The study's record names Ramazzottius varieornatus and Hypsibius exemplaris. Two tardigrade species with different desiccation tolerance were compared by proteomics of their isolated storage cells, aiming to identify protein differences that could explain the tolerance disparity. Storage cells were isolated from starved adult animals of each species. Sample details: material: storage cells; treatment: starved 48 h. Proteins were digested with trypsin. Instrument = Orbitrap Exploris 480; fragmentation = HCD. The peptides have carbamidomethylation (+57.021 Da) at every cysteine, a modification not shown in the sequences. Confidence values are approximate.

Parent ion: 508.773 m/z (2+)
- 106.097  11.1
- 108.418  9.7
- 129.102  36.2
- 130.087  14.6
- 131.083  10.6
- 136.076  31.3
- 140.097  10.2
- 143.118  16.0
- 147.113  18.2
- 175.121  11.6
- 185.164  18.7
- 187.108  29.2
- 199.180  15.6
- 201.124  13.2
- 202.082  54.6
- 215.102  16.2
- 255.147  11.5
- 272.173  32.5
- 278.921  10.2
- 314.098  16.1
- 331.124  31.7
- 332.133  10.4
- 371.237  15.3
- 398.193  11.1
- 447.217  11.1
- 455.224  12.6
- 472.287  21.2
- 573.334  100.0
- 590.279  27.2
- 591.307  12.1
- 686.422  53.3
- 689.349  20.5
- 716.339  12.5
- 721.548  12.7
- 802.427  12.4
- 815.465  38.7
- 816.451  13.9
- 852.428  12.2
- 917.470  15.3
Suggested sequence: SNELTTVPR - 0.99
Modifications: none
Intensity explained: 48%
Protein match: C-type lectin domain-containing protein (RvY_00774-1, A0A1D1UEV0)
Residues: 223-231
Order not shown by the fragments: S1-N2
What each peak is:
mz,ion
175.121,y1
201.124,int TV
202.082,b2
255.147,y2-NH3
272.173,y2
314.098,b3-NH3
331.124,b3
371.237,y3
472.287,y4
573.334,y5
686.422,y6
815.465,y7